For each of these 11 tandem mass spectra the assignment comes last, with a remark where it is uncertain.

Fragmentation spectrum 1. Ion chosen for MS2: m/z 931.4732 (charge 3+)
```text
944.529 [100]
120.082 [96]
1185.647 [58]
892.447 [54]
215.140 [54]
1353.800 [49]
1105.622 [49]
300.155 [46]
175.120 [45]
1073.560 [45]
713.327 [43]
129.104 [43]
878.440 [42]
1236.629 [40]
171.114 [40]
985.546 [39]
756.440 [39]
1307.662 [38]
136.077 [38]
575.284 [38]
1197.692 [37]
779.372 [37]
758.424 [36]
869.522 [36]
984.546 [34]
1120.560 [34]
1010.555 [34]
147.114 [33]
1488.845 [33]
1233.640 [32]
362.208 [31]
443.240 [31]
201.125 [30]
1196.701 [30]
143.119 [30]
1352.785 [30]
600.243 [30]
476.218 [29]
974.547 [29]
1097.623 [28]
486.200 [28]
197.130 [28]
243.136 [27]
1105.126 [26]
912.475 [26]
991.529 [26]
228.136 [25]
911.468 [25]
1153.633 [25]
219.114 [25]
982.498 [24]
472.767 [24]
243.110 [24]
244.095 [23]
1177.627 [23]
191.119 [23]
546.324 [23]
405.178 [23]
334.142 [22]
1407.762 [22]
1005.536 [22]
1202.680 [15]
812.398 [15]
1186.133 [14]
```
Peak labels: {"120.082": "immonium F", "129.104": "y1-H2O", "136.077": "immonium Y", "147.114": "y1", "191.119": "a2", "219.114": "b2", "334.142": "internal FAD", "362.208": "y4", "405.178": "b4", "472.767": "y9++", "476.218": "b5", "486.200": "internal PSWD", "546.324": "y6", "575.284": "b6", "600.243": "internal PSWDN", "713.327": "internal PSWDNI", "944.529": "y9", "1073.560": "y10", "1236.629": "y11", "1307.662": "y12"}
Putative peptide: AFADAVPSWDNIVVAYEPVW[Oxidation]AIGTGK (prob. 0.35) / other (prob. 0.65)

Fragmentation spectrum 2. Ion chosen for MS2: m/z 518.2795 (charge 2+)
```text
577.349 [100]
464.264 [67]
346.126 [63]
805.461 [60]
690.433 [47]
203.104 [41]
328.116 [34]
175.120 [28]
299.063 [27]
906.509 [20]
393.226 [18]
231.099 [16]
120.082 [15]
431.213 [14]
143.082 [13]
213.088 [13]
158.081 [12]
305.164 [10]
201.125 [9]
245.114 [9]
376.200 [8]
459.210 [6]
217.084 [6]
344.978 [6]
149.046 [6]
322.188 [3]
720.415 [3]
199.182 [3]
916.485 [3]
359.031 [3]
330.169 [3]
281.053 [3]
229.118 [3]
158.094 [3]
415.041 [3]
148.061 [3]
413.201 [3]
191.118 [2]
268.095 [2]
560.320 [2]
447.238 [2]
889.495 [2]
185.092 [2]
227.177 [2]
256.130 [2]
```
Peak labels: no assignments
Putative peptide: unassigned

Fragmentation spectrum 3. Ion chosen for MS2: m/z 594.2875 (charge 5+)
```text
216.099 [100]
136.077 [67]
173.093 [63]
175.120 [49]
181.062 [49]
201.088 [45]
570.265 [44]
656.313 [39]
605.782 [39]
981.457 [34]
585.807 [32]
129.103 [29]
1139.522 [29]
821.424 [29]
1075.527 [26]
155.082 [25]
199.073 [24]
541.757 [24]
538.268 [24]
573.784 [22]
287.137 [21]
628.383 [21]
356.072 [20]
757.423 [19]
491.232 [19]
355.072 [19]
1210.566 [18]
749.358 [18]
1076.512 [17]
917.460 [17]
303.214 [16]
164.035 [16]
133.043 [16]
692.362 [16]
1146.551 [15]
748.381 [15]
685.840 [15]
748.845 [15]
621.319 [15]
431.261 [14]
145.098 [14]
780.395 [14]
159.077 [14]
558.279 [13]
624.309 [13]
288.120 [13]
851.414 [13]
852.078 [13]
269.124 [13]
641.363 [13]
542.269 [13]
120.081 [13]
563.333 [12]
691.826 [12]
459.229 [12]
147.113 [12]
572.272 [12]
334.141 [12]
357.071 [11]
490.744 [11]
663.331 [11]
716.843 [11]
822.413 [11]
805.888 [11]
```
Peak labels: {"133.043": "immonium C(cam)", "136.077": "immonium Y", "145.098": "internal AT-CO", "155.082": "internal AT-H2O", "159.077": "internal TG", "173.093": "internal AT", "175.120": "y1", "199.073": "b2-NH3", "201.088": "internal AE", "216.099": "b2", "269.124": "b3-H2O", "287.137": "b3", "288.120": "internal ETG", "303.214": "y2", "459.229": "y7-CH4SO++", "491.232": "y7++", "538.268": "y9-CH4SO++", "541.757": "y8++", "563.333": "y4", "570.265": "y9++", "573.784": "y10-CH4SO++", "605.782": "y10++", "624.309": "y11-CH4SO++", "628.383": "y5-CH4SO", "656.313": "y11++", "691.826": "y12++", "748.845": "y13++", "757.423": "y6-CH4SO", "821.424": "y6", "851.414": "y22+++", "917.460": "y7-CH4SO", "981.457": "y7", "1075.527": "y9-CH4SO", "1076.512": "y18++", "1139.522": "y9", "1210.566": "y10"}
Putative peptide: SQAETGEIK[Carbamidomethyl]GHYLNATAGTC[Carbamidomethyl]EEM[Oxidation]IKR (prob. 0.25) / SQAETGEIK[Carbamidomethyl]GHYLNATAGTC[Carbamidomethyl]EEM[Oxidation]LKR (prob. 0.25) / SQAETGEIKGH[Carbamidomethyl]YLNATAGTC[Carbamidomethyl]EEM[Oxidation]IKR (prob. 0.20) / other (prob. 0.30)

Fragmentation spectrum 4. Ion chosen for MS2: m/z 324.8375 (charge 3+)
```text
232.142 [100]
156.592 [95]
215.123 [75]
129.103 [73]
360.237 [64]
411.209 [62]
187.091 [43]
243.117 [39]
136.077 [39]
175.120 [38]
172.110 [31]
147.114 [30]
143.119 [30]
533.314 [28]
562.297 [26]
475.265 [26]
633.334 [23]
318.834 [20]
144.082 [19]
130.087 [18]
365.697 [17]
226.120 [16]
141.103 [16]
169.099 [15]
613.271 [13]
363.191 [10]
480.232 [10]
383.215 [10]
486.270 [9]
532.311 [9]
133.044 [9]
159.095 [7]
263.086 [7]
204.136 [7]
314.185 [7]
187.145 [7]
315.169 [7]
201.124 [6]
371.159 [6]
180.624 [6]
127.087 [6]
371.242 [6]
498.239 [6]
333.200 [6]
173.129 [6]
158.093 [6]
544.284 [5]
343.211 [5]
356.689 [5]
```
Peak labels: no assignments
Putative peptide: unidentified

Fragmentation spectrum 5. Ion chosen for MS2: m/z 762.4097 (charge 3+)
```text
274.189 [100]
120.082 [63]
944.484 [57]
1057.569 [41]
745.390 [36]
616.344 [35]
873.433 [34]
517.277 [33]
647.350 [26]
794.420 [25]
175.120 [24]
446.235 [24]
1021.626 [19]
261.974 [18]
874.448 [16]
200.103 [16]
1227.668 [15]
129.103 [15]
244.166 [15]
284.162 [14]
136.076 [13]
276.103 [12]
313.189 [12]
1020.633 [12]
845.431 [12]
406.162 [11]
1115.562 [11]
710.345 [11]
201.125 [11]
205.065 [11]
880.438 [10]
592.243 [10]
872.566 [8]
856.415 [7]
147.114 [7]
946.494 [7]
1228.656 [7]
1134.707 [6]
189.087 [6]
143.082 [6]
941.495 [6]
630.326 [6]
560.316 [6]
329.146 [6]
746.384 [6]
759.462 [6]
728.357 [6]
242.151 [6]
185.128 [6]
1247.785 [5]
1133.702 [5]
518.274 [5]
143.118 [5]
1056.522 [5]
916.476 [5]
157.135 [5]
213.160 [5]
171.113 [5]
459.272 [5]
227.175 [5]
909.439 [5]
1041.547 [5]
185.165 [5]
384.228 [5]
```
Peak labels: {"143.082": "internal AA", "143.118": "internal VA-CO", "157.135": "internal IA-CO", "171.113": "internal VA", "175.120": "y1", "185.128": "internal IA", "185.165": "internal LV-CO", "189.087": "b2", "200.103": "internal AQ", "213.160": "internal LV", "227.175": "internal II", "242.151": "internal VAA", "274.189": "y2", "284.162": "b3-H2O", "313.189": "internal IAQ", "329.146": "internal AQE", "446.235": "y4", "517.277": "y5", "616.344": "y6", "728.357": "b7-H2O", "745.390": "y7", "845.431": "b8", "856.415": "y8-NH3", "873.433": "y8", "916.476": "b9", "944.484": "y9", "1057.569": "y10", "1115.562": "b12", "1227.668": "y12", "1228.656": "b13"}
Putative peptide: STLTDS[Formyl]LVAAAGIIAQEVAGDVR (prob. 0.65) / STLT[Formyl]DSLVAAAGIIAQEVAGDVR (prob. 0.20)
These differ only in where the modification sits.

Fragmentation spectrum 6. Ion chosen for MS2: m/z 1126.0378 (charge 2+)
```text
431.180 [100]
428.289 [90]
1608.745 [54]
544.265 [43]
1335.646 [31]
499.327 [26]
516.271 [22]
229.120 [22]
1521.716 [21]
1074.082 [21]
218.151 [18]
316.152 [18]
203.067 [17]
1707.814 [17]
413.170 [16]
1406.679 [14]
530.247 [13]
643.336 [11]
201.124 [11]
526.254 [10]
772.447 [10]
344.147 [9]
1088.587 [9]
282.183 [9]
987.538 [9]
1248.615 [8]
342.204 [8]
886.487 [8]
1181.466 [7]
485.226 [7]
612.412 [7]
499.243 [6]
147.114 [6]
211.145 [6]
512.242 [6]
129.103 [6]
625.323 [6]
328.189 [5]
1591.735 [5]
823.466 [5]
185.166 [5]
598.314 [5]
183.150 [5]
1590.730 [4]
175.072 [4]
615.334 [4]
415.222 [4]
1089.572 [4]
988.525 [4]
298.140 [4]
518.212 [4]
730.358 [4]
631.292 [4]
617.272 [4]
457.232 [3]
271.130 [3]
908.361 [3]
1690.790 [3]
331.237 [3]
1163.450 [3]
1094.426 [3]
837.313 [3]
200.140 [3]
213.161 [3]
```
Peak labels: {"129.103": "y1-H2O", "147.114": "y1", "175.072": "a2", "183.150": "internal PL-CO", "185.166": "internal IV-CO", "200.140": "y2-H2O", "201.124": "y2-NH3", "203.067": "b2", "211.145": "internal PL", "213.161": "internal IV", "218.151": "y2", "229.120": "internal DL", "282.183": "internal LAP", "298.140": "b3-H2O", "316.152": "b3", "328.189": "internal DIV", "331.237": "y3", "342.204": "internal LDI", "344.147": "internal DLD", "413.170": "b4-H2O", "415.222": "internal DIVS", "428.289": "y4", "431.180": "b4", "457.232": "internal DLDI", "499.327": "y5", "516.271": "a5", "526.254": "b5-H2O", "544.265": "b5", "612.412": "y6", "615.334": "a6", "625.323": "b6-H2O", "643.336": "b6", "772.447": "y7", "886.487": "y8", "987.538": "y9", "1088.587": "y10", "1248.615": "y11", "1335.646": "y12", "1406.679": "y13", "1521.716": "y14", "1590.730": "y15-H2O", "1591.735": "y15-H2O isotope", "1608.745": "y15", "1690.790": "y16-NH3", "1707.814": "y16"}
Putative peptide: SDLDIVSN[Deamidated]ASC[Carbamidomethyl]TTNC[Carbamidomethyl]LAPLAK (prob. 0.99)
Mass error: +4.6 ppm
Matched intensity: 87%
Order taken from the database: S1-D2

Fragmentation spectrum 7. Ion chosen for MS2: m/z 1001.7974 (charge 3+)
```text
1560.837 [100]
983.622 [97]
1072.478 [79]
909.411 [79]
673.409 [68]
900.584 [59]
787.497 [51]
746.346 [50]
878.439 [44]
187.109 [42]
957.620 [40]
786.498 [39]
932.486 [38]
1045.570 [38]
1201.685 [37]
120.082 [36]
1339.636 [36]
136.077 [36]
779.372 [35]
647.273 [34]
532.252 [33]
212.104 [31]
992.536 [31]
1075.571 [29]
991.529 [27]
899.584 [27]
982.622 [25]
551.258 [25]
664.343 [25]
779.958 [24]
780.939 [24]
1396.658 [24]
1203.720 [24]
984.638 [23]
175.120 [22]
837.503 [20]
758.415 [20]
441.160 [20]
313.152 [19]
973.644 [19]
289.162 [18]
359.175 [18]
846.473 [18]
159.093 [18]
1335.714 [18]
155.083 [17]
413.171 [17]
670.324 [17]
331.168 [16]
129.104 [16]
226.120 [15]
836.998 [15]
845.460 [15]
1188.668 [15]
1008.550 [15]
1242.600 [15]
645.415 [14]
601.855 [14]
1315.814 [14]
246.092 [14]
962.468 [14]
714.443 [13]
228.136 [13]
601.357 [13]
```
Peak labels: {"136.077": "immonium Y", "159.093": "immonium W", "175.120": "y1", "212.104": "internal GPG", "246.092": "b3", "289.162": "y3", "313.152": "internal TGPG", "359.175": "b4", "532.252": "y5", "647.273": "y6", "670.324": "y12++", "746.346": "y7", "909.411": "y8", "1072.478": "y9", "1339.636": "y12", "1396.658": "y13"}
Putative peptide: GMGLSVGTMIAGWDETGPGLYYVDNEGGR at M+1 (prob. 0.90)
Matched intensity: 28%
Order taken from the database: G1-G3, S5-T16, P18-L20, N25-E26

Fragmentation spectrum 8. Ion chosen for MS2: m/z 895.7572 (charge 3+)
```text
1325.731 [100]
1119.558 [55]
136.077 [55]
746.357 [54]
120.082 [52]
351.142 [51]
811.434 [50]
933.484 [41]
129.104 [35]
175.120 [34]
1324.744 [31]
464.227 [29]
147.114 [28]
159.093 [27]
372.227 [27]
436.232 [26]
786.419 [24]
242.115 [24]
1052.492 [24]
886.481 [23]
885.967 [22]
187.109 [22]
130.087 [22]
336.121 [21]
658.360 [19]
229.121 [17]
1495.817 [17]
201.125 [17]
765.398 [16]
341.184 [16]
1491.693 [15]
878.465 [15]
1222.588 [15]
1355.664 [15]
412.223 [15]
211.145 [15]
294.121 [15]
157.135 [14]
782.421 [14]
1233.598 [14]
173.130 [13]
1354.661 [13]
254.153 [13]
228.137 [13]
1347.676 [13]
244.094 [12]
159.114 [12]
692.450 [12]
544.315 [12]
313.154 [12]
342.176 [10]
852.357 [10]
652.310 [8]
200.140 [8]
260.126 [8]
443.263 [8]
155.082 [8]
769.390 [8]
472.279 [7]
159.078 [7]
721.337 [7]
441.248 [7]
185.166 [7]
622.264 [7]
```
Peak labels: {"120.082": "immonium F", "129.104": "y1-H2O", "130.087": "y1-NH3", "147.114": "y1", "159.078": "b2", "159.093": "immonium W", "200.140": "y2-H2O", "201.125": "y2-NH3", "242.115": "b3-H2O", "260.126": "b3", "341.184": "b4-H2O", "372.227": "y4", "412.223": "b5-H2O", "443.263": "y5", "544.315": "y6", "658.360": "y7", "769.390": "y8-NH3", "786.419": "y8", "933.484": "y9", "1119.558": "y10", "1347.676": "y12"}
Putative peptide: SATVAANGDGFM[Oxidation]AQDIWFQNTAGPAK at M+1 (prob. 0.85) / other (prob. 0.15)
Matched intensity: 34%
Order taken from the database: S1-A2, V4-Q14, D15-I16, G23-A25

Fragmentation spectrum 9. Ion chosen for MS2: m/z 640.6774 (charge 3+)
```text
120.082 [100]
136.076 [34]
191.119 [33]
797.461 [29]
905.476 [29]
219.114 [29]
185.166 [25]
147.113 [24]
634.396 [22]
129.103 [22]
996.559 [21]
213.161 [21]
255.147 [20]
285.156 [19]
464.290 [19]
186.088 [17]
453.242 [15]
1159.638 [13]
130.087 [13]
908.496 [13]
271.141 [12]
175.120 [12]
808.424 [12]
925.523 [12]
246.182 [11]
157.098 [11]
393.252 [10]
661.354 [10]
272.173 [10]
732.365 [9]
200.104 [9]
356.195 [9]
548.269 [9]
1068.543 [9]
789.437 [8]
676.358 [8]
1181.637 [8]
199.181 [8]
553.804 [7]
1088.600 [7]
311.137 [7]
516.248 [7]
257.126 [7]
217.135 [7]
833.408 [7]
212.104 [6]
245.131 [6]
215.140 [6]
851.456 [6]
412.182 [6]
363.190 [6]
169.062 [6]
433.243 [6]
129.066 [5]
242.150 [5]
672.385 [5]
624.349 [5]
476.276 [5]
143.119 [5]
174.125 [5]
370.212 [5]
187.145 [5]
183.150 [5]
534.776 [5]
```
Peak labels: {"120.082": "immonium F", "129.103": "y1-H2O", "130.087": "y1-NH3", "147.113": "y1", "191.119": "a2", "200.104": "internal AAG", "219.114": "b2", "363.190": "y3", "370.212": "internal AIAN", "476.276": "y4", "672.385": "y12++", "676.358": "y6", "789.437": "y7", "851.456": "y16++", "1088.600": "y9", "1159.638": "y10"}
Putative peptide: FAAGTEAIANK[Carbamidomethyl]LAELSEK (prob. 0.75) / other (prob. 0.25)

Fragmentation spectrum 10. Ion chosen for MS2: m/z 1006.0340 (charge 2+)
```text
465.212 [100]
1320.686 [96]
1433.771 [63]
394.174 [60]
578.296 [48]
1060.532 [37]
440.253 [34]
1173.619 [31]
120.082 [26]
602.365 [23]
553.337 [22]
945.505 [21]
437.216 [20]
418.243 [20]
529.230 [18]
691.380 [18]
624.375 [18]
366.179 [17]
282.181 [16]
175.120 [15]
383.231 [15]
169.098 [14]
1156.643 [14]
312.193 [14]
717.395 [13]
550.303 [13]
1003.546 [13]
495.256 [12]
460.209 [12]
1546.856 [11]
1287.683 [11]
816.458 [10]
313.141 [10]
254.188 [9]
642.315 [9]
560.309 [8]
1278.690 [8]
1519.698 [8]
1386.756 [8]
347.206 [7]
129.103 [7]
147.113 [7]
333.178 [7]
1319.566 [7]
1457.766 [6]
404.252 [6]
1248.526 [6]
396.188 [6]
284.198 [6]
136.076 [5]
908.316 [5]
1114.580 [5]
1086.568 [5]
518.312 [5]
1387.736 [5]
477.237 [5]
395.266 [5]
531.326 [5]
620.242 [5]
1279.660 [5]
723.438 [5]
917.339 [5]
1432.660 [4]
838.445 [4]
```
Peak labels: {"120.082": "immonium F", "169.098": "internal AP", "175.120": "y1", "282.181": "internal PAI", "347.206": "y3", "366.179": "a4", "394.174": "b4", "395.266": "internal PAII", "418.243": "y4", "437.216": "a5", "465.212": "b5", "531.326": "y5", "550.303": "a6", "578.296": "b6", "602.365": "y6", "691.380": "b7", "717.395": "y7", "816.458": "y8", "838.445": "b8", "945.505": "y9", "1060.532": "y10", "1173.619": "y11", "1320.686": "y12", "1433.771": "y13", "1546.856": "y14"}
Putative peptide: [Glu->pyro-Glu]-ENAPAIIFIDEVDAIATAR (prob. 0.75) / other (prob. 0.25)

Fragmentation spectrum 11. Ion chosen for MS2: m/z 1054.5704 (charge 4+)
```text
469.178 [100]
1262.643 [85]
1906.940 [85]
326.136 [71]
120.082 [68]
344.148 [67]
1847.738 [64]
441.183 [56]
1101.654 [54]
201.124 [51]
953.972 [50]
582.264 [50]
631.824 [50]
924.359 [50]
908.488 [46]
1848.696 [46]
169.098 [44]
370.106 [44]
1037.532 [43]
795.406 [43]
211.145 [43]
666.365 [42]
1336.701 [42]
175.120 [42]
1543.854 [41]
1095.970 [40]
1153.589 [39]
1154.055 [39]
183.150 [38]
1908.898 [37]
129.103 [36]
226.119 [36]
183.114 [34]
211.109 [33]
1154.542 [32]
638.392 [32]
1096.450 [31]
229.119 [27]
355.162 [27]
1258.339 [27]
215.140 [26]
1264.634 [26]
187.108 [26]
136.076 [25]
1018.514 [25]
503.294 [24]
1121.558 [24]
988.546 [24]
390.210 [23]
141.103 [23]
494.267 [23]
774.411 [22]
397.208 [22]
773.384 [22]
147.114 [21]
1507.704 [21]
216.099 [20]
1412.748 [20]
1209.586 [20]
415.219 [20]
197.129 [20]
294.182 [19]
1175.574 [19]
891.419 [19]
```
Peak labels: {"120.082": "immonium F", "136.076": "immonium Y", "175.120": "y1", "183.150": "internal LP-CO", "197.129": "internal VP", "201.124": "a2", "211.109": "b2-H2O", "211.145": "internal LP", "215.140": "internal TI", "216.099": "internal SQ", "226.119": "internal PQ", "229.119": "b2", "326.136": "b3-H2O", "344.148": "b3", "355.162": "internal PQE", "390.210": "y3", "503.294": "y4", "631.824": "y10++", "638.392": "internal PLLSQV", "666.365": "y5", "795.406": "y6", "908.488": "y7", "953.972": "y16++", "1037.532": "y8", "1258.339": "y35+++", "1262.643": "y10", "1336.701": "y23++", "1412.748": "b15-H2O", "1543.854": "b16", "1906.940": "y16"}
Putative peptide: EVDVPVVGGHAGVTILPLLSQVKPPS[Formyl]SFTPQEIEYLTNR (prob. 0.15) / EVDVPVVGGHAGVTILPLLSQVKPPSS[Formyl]FTPQEIEYLTNR (prob. 0.15) / EVDVPVVGGHAGVTILPLLSQVKPPSSFT[Formyl]PQEIEYLTNR (prob. 0.05) / other (prob. 0.65)
These differ only in where the modification sits.

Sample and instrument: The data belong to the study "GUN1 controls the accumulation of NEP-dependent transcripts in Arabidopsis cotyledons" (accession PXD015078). Material from Arabidopsis thaliana was analysed. The peptides result from digestion with trypsin. Instrument: Q Exactive.